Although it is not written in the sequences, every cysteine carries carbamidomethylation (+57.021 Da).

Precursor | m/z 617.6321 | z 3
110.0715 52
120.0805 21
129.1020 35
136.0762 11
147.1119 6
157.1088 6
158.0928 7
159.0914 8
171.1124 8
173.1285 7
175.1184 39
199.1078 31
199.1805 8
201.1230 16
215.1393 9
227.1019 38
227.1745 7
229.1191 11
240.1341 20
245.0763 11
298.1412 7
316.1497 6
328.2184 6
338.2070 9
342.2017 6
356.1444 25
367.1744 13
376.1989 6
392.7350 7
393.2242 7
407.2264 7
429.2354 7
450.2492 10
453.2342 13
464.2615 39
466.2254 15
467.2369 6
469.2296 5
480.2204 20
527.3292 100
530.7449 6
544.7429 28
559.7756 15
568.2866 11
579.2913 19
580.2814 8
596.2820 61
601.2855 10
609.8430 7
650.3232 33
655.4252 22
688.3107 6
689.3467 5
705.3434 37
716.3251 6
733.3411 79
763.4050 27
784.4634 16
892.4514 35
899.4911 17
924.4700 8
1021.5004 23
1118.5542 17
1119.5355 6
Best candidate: RFYEHPEELADAFAR (0.99)
Calculated mass: 1849.8747 Da
Order taken from the database: R1-Y3, F13-A14
Assignments:
110.0715 52 Imm-H
120.0805 21 Imm-F
129.1020 35 none
136.0762 11 Imm-Y
147.1119 6 none
157.1088 6 y1-18
158.0928 7 y1-17
159.0914 8 none
171.1124 8 none
173.1285 7 none
175.1184 39 y1
199.1078 31 internal PE-28
199.1805 8 none
201.1230 16 none
215.1393 9 none
227.1019 38 internal PE
227.1745 7 none
229.1191 11 none
240.1341 20 none
245.0763 11 none
298.1412 7 none
316.1497 6 none
328.2184 6 none
338.2070 9 none
342.2017 6 none
356.1444 25 internal PEE
367.1744 13 b5^2
376.1989 6 y3-17
392.7350 7 none
393.2242 7 y3
407.2264 7 none
429.2354 7 none
450.2492 10 none
453.2342 13 none
464.2615 39 y4
466.2254 15 none
467.2369 6 b3
469.2296 5 internal PEEL
480.2204 20 b7^2
527.3292 100 none
530.7449 6 none
544.7429 28 b8^2
559.7756 15 y10^2
568.2866 11 a4
579.2913 19 y5
580.2814 8 none
596.2820 61 b4
601.2855 10 b9^2
609.8430 7 none
650.3232 33 y6
655.4252 22 none
688.3107 6 none
689.3467 5 none
705.3434 37 a5
716.3251 6 none
733.3411 79 b5
763.4050 27 y7
784.4634 16 none
892.4514 35 y8
899.4911 17 none
924.4700 8 none
1021.5004 23 y9
1118.5542 17 y10
1119.5355 6 none

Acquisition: Proteins were subjected to digestion with trypsin. Peptides were fragmented with HCD and the spectra were recorded on Q Exactive.